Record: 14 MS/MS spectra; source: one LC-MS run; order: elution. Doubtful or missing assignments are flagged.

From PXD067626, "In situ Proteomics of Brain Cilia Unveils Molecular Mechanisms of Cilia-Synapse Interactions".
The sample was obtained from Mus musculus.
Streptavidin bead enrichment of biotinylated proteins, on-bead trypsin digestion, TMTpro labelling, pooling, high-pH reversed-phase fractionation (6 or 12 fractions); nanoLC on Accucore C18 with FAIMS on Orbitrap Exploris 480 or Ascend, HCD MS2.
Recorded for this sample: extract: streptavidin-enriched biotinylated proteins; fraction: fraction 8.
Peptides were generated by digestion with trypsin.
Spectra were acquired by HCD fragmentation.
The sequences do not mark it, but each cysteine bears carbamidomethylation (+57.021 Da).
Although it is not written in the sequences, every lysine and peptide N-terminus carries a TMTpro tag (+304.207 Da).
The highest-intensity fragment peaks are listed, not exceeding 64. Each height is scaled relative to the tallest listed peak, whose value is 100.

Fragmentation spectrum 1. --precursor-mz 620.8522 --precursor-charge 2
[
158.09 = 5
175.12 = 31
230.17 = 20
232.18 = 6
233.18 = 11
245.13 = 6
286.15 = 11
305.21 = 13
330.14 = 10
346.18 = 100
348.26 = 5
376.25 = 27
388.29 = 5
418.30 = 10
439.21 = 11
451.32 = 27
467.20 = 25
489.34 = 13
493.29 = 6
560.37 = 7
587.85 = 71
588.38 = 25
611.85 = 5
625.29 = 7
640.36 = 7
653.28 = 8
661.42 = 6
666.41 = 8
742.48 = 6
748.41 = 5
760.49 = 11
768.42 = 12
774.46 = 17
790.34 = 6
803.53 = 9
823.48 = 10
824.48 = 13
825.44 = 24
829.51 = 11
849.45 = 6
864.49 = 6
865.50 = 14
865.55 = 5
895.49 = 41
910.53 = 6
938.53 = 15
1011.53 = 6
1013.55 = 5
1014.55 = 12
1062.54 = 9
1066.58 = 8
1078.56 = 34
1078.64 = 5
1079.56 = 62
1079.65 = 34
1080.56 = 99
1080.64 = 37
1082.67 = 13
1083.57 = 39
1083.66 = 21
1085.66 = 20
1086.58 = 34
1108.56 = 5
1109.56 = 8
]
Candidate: STFQGIQR
Confidence: very likely, 90%
Bond coverage: 7 of 7
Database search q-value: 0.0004
Residues whose order the peaks leave open: none
Peak annotations:
mz,ion
175.12,y1
748.41,y6
849.45,y7
493.29,b2
640.36,b3
768.42,b4
825.44,b5
938.53,b6
1066.58,b7
158.09,y1-NH3
286.15,y2-NH3
910.53,a6
611.85,precursor-H2O 2+
305.21,whole tag

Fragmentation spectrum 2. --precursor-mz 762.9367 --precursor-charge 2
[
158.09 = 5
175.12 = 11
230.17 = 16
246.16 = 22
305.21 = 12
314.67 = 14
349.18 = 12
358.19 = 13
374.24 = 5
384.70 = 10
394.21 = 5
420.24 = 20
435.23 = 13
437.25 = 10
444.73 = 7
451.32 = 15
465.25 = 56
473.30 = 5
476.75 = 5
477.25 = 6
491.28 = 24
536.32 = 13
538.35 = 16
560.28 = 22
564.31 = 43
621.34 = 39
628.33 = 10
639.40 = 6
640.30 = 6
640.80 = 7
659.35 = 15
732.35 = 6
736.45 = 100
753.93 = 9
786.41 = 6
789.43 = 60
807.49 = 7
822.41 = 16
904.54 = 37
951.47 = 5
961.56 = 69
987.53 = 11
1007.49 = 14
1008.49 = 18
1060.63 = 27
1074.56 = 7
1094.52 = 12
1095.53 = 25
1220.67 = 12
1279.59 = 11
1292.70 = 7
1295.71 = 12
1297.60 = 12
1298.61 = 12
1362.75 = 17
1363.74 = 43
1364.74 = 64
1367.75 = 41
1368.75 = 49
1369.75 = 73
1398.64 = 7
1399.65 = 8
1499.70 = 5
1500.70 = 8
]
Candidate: CVGPAPTSK
Confidence: near certain, 99%
Bond coverage: 8 of 8
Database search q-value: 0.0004
Residues whose order the peaks leave open: none
Peak annotations:
mz,ion
451.32,y1
538.35,y2
639.40,y3
736.45,y4
807.49,y5
904.54,y6
961.56,y7
1060.63,y8
465.25,b1
564.31,b2
621.34,b3
789.43,b5
987.53,b7
1074.56,b8
437.25,a1
536.32,a2
753.93,precursor-H2O 2+
305.21,whole tag

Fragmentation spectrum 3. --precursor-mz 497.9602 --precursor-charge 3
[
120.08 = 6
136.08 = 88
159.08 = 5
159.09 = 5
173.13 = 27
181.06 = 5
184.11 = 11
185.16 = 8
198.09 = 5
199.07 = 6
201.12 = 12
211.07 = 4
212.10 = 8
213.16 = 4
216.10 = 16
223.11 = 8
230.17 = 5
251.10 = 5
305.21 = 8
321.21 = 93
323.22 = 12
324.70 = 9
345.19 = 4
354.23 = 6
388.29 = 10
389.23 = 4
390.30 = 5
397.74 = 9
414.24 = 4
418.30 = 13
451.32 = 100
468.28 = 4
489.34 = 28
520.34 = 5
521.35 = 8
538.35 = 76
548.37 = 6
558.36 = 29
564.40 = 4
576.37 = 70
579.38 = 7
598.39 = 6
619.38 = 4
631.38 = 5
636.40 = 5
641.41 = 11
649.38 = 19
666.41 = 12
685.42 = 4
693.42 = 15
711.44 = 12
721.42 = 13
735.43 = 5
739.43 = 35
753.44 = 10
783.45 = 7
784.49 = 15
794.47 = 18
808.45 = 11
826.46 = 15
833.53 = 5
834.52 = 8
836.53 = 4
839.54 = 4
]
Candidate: LASYSQSK
Confidence: near certain, 99%
Bond coverage: 7 of 7
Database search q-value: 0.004
Residues whose order the peaks leave open: none
Peak annotations:
mz,ion
451.32,y1
538.35,y2
666.41,y3
753.44,y4
418.30,b1
489.34,b2
576.37,b3
739.43,b4
826.46,b5
520.34,y2-H2O
649.38,y3-NH3
324.70,y3-H2O 2+
735.43,y4-H2O
558.36,b3-H2O
721.42,b4-H2O
808.45,b5-H2O
390.30,a1
548.37,a3
711.44,a4
159.08,AS internal
198.09,SQ-H2O internal
216.10,SQ internal
223.11,SY-CO internal
251.10,SY internal
136.08,imm. Y
305.21,whole tag

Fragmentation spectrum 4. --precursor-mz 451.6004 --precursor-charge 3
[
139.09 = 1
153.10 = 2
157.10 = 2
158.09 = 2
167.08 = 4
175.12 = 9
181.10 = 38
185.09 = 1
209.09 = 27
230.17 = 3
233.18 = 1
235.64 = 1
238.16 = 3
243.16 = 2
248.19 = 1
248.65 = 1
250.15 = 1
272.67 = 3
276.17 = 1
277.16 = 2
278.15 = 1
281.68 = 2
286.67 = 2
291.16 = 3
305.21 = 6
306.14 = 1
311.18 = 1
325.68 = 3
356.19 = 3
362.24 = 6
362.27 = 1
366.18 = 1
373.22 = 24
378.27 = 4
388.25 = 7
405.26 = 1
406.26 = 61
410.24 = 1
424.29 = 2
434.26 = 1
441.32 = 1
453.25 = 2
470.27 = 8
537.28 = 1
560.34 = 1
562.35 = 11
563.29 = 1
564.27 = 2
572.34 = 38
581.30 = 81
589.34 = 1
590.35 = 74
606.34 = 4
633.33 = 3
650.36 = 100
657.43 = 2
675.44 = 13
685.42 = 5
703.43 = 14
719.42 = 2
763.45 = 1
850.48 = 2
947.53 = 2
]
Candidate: TPSLPT(-18.01)PPTR
Confidence: very likely, 90%
Bond coverage: 9 of 9
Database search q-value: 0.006
Residues whose order the peaks leave open: none
Peak annotations:
mz,ion
175.12,y1
276.17,y2
373.22,y3
470.27,y4
235.64,y4 2+
277.16,y5 2+
650.36,y6
325.68,y6 2+
763.45,y7
850.48,y8
947.53,y9
406.26,b1
590.35,b3
703.43,b4
158.09,y1-NH3
356.19,y3-NH3
453.25,y4-NH3
633.33,y6-NH3
572.34,b3-H2O
685.42,b4-H2O
378.27,a1
562.35,a3
675.44,a4
153.10,PT(-18.01)-CO internal
157.10,PS-CO internal
167.08,PS-H2O internal
181.10,PT(-18.01) internal
185.09,PS internal
278.15,PT(-18.01)P internal
305.21,whole tag

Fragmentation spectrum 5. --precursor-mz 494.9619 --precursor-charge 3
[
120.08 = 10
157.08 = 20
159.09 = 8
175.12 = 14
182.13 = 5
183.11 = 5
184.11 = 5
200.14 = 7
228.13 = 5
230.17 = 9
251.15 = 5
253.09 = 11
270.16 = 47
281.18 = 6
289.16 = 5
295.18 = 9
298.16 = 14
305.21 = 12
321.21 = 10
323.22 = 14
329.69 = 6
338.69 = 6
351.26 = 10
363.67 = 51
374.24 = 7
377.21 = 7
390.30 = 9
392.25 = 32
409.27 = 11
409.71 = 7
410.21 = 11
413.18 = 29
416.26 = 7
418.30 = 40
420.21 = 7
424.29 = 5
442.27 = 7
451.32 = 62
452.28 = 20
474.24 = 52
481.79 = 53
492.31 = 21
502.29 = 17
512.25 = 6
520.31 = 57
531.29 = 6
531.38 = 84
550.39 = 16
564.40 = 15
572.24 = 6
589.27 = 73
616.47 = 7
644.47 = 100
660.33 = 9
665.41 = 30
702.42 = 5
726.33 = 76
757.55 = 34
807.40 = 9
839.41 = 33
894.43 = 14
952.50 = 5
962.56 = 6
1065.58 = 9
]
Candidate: LLIIHDANNR
Confidence: near certain, 99%
Bond coverage: 8 of 9
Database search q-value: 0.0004
Residues whose order the peaks leave open: A7-N8
Peak annotations:
mz,ion
175.12,y1
289.16,y2
474.24,y4
589.27,y5
726.33,y6
363.67,y6 2+
839.41,y7
420.21,y7 2+
952.50,y8
1065.58,y9
418.30,b1
531.38,b2
644.47,b3
757.55,b4
572.24,y5-NH3
390.30,a1
616.47,a3
251.15,IH internal
253.09,HD internal
305.21,whole tag

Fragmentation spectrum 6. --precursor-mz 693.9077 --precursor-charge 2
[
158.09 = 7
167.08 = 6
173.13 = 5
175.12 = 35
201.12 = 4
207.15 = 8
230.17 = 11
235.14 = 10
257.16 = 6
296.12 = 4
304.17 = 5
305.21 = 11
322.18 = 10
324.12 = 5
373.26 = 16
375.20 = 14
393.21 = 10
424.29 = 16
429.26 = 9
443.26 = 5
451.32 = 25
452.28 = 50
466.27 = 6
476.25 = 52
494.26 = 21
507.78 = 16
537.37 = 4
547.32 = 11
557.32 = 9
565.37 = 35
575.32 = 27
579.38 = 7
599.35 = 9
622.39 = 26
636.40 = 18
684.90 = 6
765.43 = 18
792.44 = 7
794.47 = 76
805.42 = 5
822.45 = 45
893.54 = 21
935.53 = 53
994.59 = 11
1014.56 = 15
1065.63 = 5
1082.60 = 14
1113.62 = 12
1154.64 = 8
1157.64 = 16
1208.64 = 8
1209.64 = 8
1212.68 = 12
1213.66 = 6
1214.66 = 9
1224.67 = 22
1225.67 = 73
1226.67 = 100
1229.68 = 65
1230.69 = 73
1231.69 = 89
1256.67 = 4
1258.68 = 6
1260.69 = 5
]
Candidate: FIGPS(-18.01)PEVVR
Confidence: very likely, 85%
Not ruled out: other [long shot, 15%]
Bond coverage: 7 of 9
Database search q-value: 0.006
Residues whose order the peaks leave open: P4-S5, P6-E7
Peak annotations:
mz,ion
175.12,y1
373.26,y3
599.35,y5
765.43,y7
822.45,y8
935.53,y9
452.28,b1
565.37,b2
622.39,b3
1014.56,b7
1113.62,b8
158.09,y1-NH3
257.16,y2-NH3
805.42,y8-NH3
424.29,a1
537.37,a2
684.90,precursor-H2O 2+
296.12,S(-18.01)PE internal
305.21,whole tag

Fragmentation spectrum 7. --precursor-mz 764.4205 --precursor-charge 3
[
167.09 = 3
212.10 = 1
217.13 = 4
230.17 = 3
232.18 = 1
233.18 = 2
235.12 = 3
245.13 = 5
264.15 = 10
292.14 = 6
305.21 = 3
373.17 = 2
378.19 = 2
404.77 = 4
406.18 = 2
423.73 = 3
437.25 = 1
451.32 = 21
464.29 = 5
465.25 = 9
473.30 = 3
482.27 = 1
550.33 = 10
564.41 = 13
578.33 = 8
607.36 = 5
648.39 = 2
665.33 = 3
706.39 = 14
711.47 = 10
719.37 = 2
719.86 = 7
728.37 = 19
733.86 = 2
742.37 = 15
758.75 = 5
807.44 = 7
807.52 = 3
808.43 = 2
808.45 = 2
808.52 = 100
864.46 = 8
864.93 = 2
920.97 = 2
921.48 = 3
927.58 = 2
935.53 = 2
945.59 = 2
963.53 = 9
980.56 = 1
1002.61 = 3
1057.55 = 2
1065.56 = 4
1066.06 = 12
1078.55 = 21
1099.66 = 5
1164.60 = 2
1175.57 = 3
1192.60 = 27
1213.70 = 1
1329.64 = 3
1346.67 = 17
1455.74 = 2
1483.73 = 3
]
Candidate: CIQTGVDNPGHPFIK
Confidence: near certain, 99%
Bond coverage: 14 of 14
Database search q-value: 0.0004
Residues whose order the peaks leave open: none
Peak annotations:
mz,ion
451.32,y1
564.41,y2
711.47,y3
808.52,y4
404.77,y4 2+
945.59,y5
473.30,y5 2+
1002.61,y6
1099.66,y7
550.33,y7 2+
1213.70,y8
607.36,y8 2+
465.25,b1
578.33,b2
706.39,b3
807.44,b4
864.46,b5
963.53,b6
1078.55,b7
1192.60,b8
1346.67,b10
1483.73,b11
742.37,b11 2+
920.97,b14 2+
1175.57,b8-NH3
1329.64,b10-NH3
733.86,b11-NH3 2+
437.25,a1
935.53,a6
1164.60,a8
1455.74,a11
758.75,precursor-NH3 3+
212.10,NP internal
217.13,PF-CO internal
235.12,HP internal
245.13,PF internal
292.14,PGH internal
373.17,TGVD internal
406.18,NPGH internal
305.21,whole tag
921.48,b14 2+ 13C

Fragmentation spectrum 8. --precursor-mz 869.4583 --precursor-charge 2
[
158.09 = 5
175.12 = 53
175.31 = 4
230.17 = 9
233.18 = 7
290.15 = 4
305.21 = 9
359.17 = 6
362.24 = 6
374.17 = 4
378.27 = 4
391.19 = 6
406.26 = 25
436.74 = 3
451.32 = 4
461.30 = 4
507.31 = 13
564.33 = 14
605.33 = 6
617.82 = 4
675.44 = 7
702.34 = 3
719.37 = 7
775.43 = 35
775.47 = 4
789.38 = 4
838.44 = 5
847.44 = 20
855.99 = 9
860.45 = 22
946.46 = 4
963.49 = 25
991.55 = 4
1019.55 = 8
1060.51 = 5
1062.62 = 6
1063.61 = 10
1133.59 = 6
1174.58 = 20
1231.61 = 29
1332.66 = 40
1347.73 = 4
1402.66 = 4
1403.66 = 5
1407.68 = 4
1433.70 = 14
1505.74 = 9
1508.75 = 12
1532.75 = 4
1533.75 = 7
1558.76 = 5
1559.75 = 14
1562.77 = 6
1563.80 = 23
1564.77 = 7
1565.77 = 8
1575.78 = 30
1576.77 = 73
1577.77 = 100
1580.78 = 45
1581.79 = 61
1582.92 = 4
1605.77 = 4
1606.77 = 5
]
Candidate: TTGPNPFNTLTDR
Confidence: near certain, 99%
Bond coverage: 9 of 12
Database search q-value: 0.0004
Residues whose order the peaks leave open: P4-N5, P6-F7, T9-L10
Peak annotations:
mz,ion
175.12,y1
290.15,y2
391.19,y3
605.33,y5
719.37,y6
963.49,y8
1174.58,y10
1231.61,y11
1332.66,y12
406.26,b1
507.31,b2
564.33,b3
775.43,b5
1019.55,b7
1133.59,b8
1347.73,b10
1563.80,b12
158.09,y1-NH3
374.17,y3-NH3
702.34,y6-NH3
946.46,y8-NH3
1060.51,y9-NH3
378.27,a1
991.55,a7
860.45,precursor-H2O 2+
359.17,NPF internal
305.21,whole tag

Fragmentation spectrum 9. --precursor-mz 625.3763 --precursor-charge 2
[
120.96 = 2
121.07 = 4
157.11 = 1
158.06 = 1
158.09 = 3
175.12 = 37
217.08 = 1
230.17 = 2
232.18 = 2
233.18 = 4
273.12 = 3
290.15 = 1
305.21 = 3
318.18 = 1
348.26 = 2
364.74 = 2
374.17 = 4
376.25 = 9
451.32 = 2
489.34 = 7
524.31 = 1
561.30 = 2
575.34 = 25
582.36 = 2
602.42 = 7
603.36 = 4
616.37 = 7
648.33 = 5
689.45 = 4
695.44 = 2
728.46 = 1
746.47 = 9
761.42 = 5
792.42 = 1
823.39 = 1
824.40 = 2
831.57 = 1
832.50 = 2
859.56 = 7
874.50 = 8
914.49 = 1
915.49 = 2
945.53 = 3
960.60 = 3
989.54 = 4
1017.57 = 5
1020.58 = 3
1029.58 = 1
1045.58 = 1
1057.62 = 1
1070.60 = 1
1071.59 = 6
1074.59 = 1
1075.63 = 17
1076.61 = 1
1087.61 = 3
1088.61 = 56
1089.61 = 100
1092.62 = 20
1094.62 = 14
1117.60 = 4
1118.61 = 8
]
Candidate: ALLSGLTDR
Confidence: near certain, 99%
Bond coverage: 8 of 8
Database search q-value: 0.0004
Residues whose order the peaks leave open: none
Peak annotations:
mz,ion
175.12,y1
290.15,y2
561.30,y5
648.33,y6
761.42,y7
874.50,y8
376.25,b1
489.34,b2
602.42,b3
689.45,b4
746.47,b5
859.56,b6
960.60,b7
1075.63,b8
157.11,y1-H2O
158.09,y1-NH3
273.12,y2-NH3
374.17,y3-NH3
728.46,b5-H2O
1057.62,b8-H2O
348.26,a1
831.57,a6
616.37,precursor-H2O 2+
305.21,whole tag

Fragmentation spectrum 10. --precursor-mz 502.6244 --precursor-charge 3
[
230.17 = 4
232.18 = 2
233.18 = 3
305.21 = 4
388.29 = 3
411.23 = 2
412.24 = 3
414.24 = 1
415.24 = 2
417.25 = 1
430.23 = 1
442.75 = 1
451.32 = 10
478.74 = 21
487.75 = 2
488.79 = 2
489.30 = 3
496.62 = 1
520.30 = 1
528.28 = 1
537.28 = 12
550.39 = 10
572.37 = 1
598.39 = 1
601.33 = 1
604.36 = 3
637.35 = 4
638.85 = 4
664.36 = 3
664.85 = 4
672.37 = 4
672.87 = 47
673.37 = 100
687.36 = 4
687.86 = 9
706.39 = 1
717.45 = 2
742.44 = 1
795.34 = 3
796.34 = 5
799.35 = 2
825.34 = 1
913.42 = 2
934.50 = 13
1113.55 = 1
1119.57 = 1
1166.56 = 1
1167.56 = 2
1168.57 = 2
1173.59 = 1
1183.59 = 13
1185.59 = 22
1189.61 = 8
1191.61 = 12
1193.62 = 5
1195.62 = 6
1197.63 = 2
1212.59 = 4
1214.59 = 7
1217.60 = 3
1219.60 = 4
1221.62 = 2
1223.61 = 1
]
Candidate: SQWLDVK, carrying a sodium ion in place of a proton (+21.982 Da) at an undetermined site
Confidence: toss-up, 40%
Not ruled out: other [toss-up, 60%]
Peak annotations:
mz,ion
451.32,y1
550.39,y2
520.30,b2
706.39,b3
496.62,precursor-H2O 3+
305.21,whole tag

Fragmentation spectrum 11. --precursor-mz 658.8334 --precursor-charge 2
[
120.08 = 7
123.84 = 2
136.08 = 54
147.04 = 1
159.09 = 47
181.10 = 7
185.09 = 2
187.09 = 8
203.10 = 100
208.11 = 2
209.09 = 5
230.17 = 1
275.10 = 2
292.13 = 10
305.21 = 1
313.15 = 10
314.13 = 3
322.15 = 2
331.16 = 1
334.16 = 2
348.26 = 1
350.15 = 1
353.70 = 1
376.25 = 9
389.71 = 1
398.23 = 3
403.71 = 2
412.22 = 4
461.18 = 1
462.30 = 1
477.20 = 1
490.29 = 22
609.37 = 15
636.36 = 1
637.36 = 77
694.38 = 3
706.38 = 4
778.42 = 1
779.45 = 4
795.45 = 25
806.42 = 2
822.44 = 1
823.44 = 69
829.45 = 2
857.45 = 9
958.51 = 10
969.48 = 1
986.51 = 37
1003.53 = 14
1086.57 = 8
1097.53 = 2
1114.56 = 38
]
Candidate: ANFWYQPS
Confidence: near certain, 99%
Bond coverage: 6 of 7
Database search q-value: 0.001
Residues whose order the peaks leave open: P7-S8
Peak annotations:
mz,ion
203.10,y2
331.16,y3
376.25,b1
490.29,b2
637.36,b3
823.44,b4
986.51,b5
1114.56,b6
185.09,y2-H2O
313.15,y3-H2O
314.13,y3-NH3
477.20,y4-NH3
806.42,b4-NH3
969.48,b5-NH3
1097.53,b6-NH3
348.26,a1
462.30,a2
609.37,a3
795.45,a4
958.51,a5
1086.57,a6
292.13,YQ internal
322.15,WY-CO internal
334.16,FW internal
350.15,WY internal
120.08,imm. F
136.08,imm. Y
159.09,imm. W
305.21,whole tag

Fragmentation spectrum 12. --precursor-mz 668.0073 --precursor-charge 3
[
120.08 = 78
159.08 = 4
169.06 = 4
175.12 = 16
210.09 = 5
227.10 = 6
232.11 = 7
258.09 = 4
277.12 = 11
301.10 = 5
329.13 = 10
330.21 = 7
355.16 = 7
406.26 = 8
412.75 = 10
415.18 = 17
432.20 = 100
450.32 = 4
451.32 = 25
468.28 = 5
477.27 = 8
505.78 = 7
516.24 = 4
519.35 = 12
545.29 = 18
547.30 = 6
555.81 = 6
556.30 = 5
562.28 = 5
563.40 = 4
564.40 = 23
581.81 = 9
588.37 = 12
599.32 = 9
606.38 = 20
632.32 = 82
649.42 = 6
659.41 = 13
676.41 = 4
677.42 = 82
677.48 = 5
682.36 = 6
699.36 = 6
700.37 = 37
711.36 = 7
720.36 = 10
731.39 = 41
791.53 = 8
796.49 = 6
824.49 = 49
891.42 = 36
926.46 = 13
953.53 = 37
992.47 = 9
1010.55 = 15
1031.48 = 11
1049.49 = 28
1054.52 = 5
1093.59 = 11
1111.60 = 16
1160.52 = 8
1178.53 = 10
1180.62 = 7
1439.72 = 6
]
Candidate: TISAFEGTCVSIPCR
Confidence: near certain, 99%
Bond coverage: 13 of 14
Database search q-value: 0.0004
Residues whose order the peaks leave open: P13-C14
Peak annotations:
mz,ion
175.12,y1
432.20,y3
545.29,y4
632.32,y5
731.39,y6
891.42,y7
992.47,y8
1049.49,y9
1178.53,y10
406.26,b1
519.35,b2
606.38,b3
677.42,b4
824.49,b5
953.53,b6
1010.55,b7
1111.60,b8
415.18,y3-NH3
1031.48,y9-H2O
516.24,y9-H2O 2+
1160.52,y10-H2O
588.37,b3-H2O
659.41,b4-H2O
1093.59,b8-H2O
1439.72,b11-H2O
649.42,a4
796.49,a5
159.08,SA internal
258.09,PC internal
277.12,FE internal
120.08,imm. F

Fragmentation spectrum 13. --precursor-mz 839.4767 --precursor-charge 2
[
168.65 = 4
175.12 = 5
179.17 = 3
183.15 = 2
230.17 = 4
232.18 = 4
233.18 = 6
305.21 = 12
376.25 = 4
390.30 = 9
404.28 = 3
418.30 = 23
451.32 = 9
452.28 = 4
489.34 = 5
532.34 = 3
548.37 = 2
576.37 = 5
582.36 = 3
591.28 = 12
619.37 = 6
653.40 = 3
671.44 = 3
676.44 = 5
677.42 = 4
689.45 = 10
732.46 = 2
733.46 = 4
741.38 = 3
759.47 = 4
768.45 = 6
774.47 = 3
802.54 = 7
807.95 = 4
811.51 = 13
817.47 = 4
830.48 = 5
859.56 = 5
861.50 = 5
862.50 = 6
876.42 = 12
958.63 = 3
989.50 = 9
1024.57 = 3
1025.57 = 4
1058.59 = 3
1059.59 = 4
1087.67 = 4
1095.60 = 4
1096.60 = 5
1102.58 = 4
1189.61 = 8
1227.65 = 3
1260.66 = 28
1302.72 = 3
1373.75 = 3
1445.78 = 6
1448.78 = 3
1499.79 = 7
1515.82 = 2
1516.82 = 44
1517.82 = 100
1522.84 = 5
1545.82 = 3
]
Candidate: IASLIGVEGGNSTR
Confidence: near certain, 99%
Bond coverage: 9 of 13
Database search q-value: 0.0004
Residues whose order the peaks leave open: G9-T13
Peak annotations:
mz,ion
175.12,y1
591.28,y6
876.42,y9
989.50,y10
1102.58,y11
1189.61,y12
1260.66,y13
418.30,b1
489.34,b2
576.37,b3
689.45,b4
802.54,b5
859.56,b6
958.63,b7
1087.67,b8
671.44,b4-H2O
390.30,a1
548.37,a3
830.48,precursor-H2O 2+
305.21,whole tag

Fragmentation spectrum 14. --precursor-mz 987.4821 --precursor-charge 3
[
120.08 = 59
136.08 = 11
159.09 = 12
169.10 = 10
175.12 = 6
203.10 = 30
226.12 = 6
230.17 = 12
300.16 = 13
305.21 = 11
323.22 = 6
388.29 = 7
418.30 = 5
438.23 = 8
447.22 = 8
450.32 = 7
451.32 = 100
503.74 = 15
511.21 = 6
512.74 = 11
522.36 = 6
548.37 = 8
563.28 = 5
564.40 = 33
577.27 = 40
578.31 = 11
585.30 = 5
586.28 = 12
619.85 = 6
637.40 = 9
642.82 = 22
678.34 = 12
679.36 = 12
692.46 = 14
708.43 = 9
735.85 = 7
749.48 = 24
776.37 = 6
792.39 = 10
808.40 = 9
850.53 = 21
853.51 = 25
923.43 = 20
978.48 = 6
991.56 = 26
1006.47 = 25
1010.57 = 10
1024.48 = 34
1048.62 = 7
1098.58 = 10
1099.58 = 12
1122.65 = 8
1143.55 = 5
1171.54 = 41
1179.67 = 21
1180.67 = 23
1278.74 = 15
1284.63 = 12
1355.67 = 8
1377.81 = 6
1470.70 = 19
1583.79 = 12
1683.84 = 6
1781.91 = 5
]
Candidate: unassigned